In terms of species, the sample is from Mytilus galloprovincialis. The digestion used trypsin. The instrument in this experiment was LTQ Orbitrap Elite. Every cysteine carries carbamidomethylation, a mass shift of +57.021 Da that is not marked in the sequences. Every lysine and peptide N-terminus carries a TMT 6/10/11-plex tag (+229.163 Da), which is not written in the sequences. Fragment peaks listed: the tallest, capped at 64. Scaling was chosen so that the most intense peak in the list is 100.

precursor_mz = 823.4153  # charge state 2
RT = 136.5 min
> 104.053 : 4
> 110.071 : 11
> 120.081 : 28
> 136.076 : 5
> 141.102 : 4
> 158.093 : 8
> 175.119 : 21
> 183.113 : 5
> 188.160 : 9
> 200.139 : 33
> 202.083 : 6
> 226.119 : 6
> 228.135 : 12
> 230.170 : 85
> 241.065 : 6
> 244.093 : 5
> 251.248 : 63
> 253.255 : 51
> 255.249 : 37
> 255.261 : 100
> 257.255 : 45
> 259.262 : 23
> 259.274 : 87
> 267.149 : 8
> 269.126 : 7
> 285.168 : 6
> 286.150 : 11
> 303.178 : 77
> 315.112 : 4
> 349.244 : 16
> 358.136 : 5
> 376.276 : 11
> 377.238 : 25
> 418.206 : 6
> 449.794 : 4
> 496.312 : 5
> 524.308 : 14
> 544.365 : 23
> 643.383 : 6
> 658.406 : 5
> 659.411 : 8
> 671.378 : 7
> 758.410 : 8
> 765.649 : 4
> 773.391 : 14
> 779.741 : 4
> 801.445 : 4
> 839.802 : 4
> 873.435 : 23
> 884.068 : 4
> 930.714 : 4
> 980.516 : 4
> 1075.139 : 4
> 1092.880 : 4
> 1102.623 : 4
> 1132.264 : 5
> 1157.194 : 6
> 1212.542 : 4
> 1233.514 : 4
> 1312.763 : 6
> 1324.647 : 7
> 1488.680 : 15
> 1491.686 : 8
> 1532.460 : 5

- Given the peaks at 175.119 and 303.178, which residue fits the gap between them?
  The separation is 128.059, consistent with glutamine (Q) at residue mass 128.059.

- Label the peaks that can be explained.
  230.170 (cleaved tag) | 303.178 (y2) | 120.081 (imm F) | 377.238 (b1) | 873.435 (b5) | 175.119 (y1) | 349.244 (a1) | 773.391 (y6) | 524.308 (b2) | 286.150 (y2-NH3) | 758.410 (b4) | 158.093 (y1-NH3) | 671.378 (b3) | 643.383 (a3) | 418.206 (y3) | 285.168 (y2-H2O) | 496.312 (a2) | 358.136 (DQN internal)

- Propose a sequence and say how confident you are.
  FFFSDQNIDQR - firm, 99%